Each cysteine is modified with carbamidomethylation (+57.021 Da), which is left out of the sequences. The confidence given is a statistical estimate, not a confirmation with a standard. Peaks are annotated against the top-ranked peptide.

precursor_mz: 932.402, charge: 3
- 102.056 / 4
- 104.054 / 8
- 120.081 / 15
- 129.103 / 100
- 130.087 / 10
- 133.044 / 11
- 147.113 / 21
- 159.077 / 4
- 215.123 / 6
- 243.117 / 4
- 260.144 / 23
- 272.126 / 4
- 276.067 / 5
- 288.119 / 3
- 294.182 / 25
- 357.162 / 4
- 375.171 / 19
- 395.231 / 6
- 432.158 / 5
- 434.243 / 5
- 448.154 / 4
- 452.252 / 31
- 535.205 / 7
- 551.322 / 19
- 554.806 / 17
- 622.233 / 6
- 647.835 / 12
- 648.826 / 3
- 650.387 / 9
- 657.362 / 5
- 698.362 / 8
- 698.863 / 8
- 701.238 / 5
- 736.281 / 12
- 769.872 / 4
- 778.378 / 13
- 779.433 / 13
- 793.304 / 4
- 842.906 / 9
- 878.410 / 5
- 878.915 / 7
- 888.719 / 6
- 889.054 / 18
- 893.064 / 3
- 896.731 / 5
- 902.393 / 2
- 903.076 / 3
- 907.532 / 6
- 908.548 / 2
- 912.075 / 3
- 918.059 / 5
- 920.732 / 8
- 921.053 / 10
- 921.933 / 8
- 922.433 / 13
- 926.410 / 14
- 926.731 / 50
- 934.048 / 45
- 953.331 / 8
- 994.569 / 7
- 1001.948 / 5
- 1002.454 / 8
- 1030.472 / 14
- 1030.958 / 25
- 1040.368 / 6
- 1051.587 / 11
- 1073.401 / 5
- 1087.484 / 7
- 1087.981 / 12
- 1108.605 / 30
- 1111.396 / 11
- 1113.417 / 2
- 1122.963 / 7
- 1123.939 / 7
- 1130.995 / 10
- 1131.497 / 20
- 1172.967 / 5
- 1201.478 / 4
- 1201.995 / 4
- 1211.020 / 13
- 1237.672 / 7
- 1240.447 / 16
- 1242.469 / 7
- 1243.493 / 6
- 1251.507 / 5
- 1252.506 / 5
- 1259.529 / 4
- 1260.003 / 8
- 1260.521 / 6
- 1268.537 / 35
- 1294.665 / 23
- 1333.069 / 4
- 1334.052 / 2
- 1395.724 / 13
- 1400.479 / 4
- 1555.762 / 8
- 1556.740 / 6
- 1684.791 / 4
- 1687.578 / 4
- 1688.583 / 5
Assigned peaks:
ion	m/z
immonium E	102.056
immonium M	104.054
immonium F	120.081
y1-H2O	129.103
y1-NH3	130.087
immonium C(cam)	133.044
y1	147.113
int(SA)	159.077
b2-NH3	243.117
b2	260.144
int(DC)	276.067
int(SAE)	288.119
y2	294.182
b3-H2O	357.162
b3	375.171
y3	395.231
y4-H2O	434.243
int(CSAE)	448.154
y4	452.252
b4	535.205
y5	551.322
y11++	554.806
b5	622.233
y13++	647.835
y6	650.387
y14++	698.362
y14++ M+1	698.863
b6	736.281
y15-NH3++	769.872
y15++	778.378
y7	779.433
b7	793.304
y16++	842.906
y17++	878.410
y17++ M+1	878.915
y25+++	888.719
y8	907.532
y18++	921.933
y18++ M+1	922.433
precursor-H2O+++	926.410
precursor-NH3+++	926.731
b8	953.331
y9	994.569
y19++	1001.948
y19++ M+1	1002.454
y20++	1030.472
b9	1040.368
y10	1051.587
b20++	1073.401
y21++	1087.484
y21++ M+1	1087.981
y11	1108.605
b10	1111.396
y22++	1130.995
y22++ M+1	1131.497
y23-H2O++	1201.995
y23++	1211.020
b11	1240.447
b24++	1251.507
y24-H2O++	1259.529
y24-NH3++	1260.003
y24++	1268.537
y13	1294.665
y14	1395.724
b12	1400.479
y15	1555.762
y16	1684.791
b15	1687.578
b15 M+1	1688.583
Peptide call: MKDCSNGCSAECTGEGGSKEVVGTFK
Match probability: 99%
Alternative assignments: none found
Share of listed intensity explained: 79% | Bond coverage: 24 of 25 | Protein's organism: Homo sapiens

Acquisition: The sample comes from Homo sapiens. Sample details: extract: whole proteome; method: triplex SILAC (light/medium/heavy), basic reversed-phase fractionation, Q Exactive; silac mix: light DMSO, medium lenalidomide 1 uM, heavy lenalidomide 10 uM; fraction: 14. The peptides result from digestion with trypsin. Fragmentation mode: HCD.